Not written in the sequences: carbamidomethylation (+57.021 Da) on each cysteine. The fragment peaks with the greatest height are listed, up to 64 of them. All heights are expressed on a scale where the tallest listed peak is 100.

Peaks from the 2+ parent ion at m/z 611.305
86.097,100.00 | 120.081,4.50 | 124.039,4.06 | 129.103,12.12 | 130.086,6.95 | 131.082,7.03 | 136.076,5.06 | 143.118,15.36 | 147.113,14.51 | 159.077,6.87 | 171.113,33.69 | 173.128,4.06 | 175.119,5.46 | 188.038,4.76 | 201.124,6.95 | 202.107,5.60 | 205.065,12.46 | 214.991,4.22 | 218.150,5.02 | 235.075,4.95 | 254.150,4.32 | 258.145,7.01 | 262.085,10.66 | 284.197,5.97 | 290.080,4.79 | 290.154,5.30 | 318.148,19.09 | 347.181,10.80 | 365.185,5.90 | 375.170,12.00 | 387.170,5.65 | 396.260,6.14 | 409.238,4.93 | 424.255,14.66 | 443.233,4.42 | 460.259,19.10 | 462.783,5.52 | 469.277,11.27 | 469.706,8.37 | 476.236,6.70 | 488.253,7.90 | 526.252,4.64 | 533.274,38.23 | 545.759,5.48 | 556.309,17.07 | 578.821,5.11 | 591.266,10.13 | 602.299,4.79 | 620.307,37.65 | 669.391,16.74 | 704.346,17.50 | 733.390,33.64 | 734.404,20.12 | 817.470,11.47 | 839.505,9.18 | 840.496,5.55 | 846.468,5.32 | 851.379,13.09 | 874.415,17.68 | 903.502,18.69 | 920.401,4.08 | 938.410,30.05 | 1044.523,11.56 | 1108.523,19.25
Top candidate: IGLSM(ox)IDEAEK
Conf.: firm
Runners-up: none close
Share of listed intensity explained: 44%
Bond coverage: 8 of 10
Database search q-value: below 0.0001
Precursor neutral mass: 1220.595 Da
Order not shown by the fragments: E8-E10
Annotated peaks: Imm-L/I at 86.10; y1-H2O at 129.10; y1-NH3 at 130.09; a2 at 143.12; y1 at 147.11; b2 at 171.11; y2-H2O at 258.15; b3 at 284.20; y8²⁺ at 469.71; y4 at 476.24; y9²⁺ at 526.25; y10-H2O²⁺ at 545.76; y5 at 591.27; prec-H2O²⁺ at 602.30; y6 at 704.35; y7 at 851.38; y8-CH4SO at 874.42; y8-H2O at 920.40; y8 at 938.41; y10-CH4SO at 1044.52; y10 at 1108.52
Likely interfering peptide: LGM(ox)GLLSPAM(ox)AK, charge 2, m/z 610.82; its peaks: y2 at 218.15; b3 at 318.15; y3 at 365.19; b4 at 375.17; b5 at 488.25; y5 at 533.27; y6 at 620.31; y7 at 733.39; y9 at 903.50

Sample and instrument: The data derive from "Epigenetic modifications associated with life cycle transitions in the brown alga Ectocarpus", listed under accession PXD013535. Species: Ectocarpus siliculosus. Enzymatic digestion was performed using trypsin. The peptide ions were fragmented by HCD; the mass spectrometer was Q Exactive HF-X.